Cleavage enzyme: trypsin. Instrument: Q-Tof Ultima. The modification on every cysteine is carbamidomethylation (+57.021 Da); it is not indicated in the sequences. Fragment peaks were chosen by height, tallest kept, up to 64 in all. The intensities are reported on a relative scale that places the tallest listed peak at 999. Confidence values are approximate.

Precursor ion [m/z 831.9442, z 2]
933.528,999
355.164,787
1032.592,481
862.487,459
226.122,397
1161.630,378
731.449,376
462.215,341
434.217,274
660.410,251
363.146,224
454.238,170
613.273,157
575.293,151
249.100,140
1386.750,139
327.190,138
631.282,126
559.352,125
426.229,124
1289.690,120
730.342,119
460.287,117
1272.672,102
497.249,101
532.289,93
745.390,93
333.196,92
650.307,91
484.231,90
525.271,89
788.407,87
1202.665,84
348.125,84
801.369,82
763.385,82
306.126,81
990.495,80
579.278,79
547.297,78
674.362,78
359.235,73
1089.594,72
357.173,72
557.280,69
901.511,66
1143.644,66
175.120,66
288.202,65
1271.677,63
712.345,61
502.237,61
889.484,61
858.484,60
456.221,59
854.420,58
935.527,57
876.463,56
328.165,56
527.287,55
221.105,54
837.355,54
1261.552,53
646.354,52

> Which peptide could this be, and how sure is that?
(me2)-FTPQEVAMATVTALR
Confidence in the match: 90%
Alternative assignments: none found

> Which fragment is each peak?
175.12 is y1 +R | 288.20 is y2 +L | 359.24 is y3 +A | 460.29 is y4 +T | 559.35 is y5 +V | 660.41 is y6 +T | 731.45 is y7 +A | 862.49 is y8 +M | 933.53 is y9 +A | 1032.59 is y10 +V | 1161.63 is y11 +E | 1289.69 is y12 +Q | 1386.75 is y13 +P | 1143.64 is y11-H2O | 1271.68 is y12-H2O | 1272.67 is y12-NH3 | 226.12 is internal-PQ | 355.16 is internal-PQE | 357.17 is internal-QEV | 454.24 is internal-PQEV | 525.27 is internal-PQEVA

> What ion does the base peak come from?
mz=933.528; ion=y9; description=the last 9 residues (AMATVTALR), charge 1+

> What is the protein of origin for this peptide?
Fructose-bisphosphate aldolase B (aldob, P53447), residues 244 to 258.